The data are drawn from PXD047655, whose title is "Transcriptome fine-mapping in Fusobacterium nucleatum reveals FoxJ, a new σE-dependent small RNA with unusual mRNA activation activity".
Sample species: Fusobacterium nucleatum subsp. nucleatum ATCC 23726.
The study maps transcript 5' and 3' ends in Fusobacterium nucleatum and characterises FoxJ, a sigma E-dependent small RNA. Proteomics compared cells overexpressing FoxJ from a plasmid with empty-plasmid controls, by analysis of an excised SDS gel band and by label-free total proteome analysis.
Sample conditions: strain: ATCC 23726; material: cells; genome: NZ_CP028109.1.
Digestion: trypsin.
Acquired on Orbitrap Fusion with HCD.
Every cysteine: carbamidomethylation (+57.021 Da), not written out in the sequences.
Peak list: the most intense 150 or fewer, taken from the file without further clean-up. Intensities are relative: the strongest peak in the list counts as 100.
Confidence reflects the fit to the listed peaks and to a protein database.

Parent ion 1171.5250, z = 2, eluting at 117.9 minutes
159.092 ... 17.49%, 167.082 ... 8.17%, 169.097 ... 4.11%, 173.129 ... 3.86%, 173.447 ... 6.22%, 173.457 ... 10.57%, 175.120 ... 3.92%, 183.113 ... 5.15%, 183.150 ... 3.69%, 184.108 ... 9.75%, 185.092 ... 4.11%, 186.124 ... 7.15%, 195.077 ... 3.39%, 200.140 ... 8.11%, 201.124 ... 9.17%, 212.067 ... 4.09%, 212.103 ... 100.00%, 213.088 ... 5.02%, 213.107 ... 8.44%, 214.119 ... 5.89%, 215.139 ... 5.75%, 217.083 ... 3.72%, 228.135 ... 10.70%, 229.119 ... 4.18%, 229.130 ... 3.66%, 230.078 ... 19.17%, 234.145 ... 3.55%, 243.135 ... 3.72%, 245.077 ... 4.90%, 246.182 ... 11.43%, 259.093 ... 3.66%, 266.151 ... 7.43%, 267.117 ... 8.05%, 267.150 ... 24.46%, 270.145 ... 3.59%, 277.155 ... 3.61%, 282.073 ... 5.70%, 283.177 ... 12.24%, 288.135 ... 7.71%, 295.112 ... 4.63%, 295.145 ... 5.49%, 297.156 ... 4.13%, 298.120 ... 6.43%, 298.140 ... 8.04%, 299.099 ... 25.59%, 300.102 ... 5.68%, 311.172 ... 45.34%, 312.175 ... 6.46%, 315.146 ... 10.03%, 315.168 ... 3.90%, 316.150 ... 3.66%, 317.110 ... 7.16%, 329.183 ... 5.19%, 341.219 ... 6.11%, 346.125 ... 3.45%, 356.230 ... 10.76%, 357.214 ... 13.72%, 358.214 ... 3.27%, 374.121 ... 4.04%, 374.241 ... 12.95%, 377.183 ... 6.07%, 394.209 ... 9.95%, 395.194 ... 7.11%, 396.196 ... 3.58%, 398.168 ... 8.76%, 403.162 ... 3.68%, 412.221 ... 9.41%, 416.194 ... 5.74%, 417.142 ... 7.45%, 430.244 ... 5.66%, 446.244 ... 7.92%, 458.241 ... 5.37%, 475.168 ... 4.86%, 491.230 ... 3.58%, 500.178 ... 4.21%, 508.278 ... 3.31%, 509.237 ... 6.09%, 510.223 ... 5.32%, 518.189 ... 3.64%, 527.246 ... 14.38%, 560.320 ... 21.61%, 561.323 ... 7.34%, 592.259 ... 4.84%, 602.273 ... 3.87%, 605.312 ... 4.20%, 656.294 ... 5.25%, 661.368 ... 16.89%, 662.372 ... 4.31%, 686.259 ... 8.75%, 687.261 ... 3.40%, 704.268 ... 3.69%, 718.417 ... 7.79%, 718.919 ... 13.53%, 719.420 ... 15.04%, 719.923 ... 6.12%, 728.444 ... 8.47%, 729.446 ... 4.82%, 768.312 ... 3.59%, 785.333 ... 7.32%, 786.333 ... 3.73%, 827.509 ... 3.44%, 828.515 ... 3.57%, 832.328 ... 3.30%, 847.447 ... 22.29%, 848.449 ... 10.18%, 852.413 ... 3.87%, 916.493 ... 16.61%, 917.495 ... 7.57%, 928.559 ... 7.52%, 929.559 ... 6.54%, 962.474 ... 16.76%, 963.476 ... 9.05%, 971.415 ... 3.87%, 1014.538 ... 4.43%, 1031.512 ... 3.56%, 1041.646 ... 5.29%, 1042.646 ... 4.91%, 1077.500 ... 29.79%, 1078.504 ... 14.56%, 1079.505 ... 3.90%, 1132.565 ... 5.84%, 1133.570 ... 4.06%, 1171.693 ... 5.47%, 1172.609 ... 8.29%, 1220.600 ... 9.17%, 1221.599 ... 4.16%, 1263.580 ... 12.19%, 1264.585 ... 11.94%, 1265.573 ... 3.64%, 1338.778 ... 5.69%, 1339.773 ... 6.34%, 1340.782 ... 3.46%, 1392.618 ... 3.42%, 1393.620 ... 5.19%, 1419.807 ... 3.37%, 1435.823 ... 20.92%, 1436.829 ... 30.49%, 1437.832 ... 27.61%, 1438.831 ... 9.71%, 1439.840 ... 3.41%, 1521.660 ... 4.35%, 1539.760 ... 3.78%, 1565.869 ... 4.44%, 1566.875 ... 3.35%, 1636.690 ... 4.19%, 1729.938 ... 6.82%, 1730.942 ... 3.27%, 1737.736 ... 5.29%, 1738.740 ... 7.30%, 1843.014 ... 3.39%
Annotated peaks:
y2: 246.182
y3: 374.241
y4: 560.320
y5: 661.368
y6: 847.447
y7: 962.474
y8: 1077.500
y9: 1263.580
y10: 1392.618
y11: 1521.660
y12: 1636.690
y13: 1737.736
b2: 295.145
b5: 605.312
y3-H2O: 356.230
y3-NH3: 357.214
a2: 267.150
int. NVT-H2O: 297.156
int. VTD-H2O: 298.140
int. PNV: 311.172
int. NVT: 315.168
int. VTD: 316.150
int. TDE: 346.125
int. DEE: 374.121
int. DWT: 403.162
int. PNVT: 412.221
int. TWQ: 416.194
int. WN(deam)D: 417.142
int. FPNV: 458.241
int. TDEE: 475.168
int. N(deam)DWT: 518.189
int. PNVTD: 527.246
int. WTWQ: 602.273
int. PNVTDE: 656.294
immonium W: 159.092
int. PNV iso1: 312.175
y3-NH3 iso1: 358.214
y4 iso1: 561.323
y5 iso1: 662.372
y6 iso1: 848.449
y7 iso1: 963.476
y8 iso1: 1078.504
y8 iso2: 1079.505
y9 iso1: 1264.585
y10 iso1: 1393.620
y13 iso1: 1738.740
ID: FFPNVTDEEWN(deam)DWTWQVK (firm)
PTMs: deamidation on N11
Formula: C111H144N24O33
Theoretical neutral mass: 2341.0328 Da
Intensity explained: 36%
Backbone bonds with an ion: 13 of 17
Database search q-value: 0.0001
Observed mass: 2341.035 Da